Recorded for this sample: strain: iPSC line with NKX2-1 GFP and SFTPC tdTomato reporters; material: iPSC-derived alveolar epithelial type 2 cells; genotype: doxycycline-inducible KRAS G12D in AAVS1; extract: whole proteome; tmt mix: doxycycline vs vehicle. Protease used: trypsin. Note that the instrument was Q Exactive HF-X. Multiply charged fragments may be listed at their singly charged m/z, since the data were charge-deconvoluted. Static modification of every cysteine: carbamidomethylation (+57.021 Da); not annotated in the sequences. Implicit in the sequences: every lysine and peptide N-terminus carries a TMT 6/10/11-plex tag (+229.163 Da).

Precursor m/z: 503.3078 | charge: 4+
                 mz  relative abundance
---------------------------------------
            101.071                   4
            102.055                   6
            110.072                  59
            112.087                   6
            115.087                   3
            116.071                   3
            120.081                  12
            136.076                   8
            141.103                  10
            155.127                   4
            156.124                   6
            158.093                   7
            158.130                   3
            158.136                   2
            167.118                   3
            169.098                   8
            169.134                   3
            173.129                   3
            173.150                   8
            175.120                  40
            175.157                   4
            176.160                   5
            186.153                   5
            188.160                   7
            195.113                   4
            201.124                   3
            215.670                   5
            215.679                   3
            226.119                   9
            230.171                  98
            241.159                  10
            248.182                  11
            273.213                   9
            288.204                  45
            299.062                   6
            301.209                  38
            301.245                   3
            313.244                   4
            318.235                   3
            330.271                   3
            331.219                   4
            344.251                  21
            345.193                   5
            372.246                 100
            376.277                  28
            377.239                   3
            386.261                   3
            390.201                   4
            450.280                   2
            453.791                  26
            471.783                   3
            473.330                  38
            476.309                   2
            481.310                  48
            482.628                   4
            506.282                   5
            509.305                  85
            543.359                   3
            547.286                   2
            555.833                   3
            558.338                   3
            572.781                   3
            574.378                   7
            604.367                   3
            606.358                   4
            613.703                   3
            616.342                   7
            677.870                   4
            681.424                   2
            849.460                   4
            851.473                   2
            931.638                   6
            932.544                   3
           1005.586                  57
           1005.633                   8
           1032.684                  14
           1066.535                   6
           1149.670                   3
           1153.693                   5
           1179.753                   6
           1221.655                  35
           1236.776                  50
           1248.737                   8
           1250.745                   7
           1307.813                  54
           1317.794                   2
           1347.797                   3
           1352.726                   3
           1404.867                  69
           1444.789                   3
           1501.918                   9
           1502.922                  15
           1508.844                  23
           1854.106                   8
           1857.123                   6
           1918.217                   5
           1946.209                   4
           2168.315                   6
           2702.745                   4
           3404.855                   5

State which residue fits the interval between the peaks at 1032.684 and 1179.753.
Gap 147.069: phenylalanine (F), residue mass 147.068.

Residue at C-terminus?
The residue is lysine (K).

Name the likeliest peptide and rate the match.
AAHPPAGFTKTPK, probability 0.99

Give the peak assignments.
110.072: immonium H, 120.081: immonium F, 141.103: int. PA-CO, 167.118: int. PP-CO, 169.098: int. PA, 195.113: int. PP, 226.119: int. PAG, 230.171: whole tag, 273.213: a1, 301.209: b1, 344.251: a2, 372.246: b2, 376.277: y1, 473.330: y2, 481.310: a3, 509.305: b3, 574.378: y3, 606.358: b4, 931.638: y4, 1032.684: y5, 1179.753: y6, 1236.776: y7, 1307.813: y8, 1404.867: y9, 1501.918: y10, 1502.922: y10 iso1

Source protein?
Uncharacterized protein C6orf132 (C6orf132, Q5T0Z8), residues 423 to 435.

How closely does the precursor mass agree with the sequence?
m/z calculated: 503.3080. Resulting error: -0.5 ppm.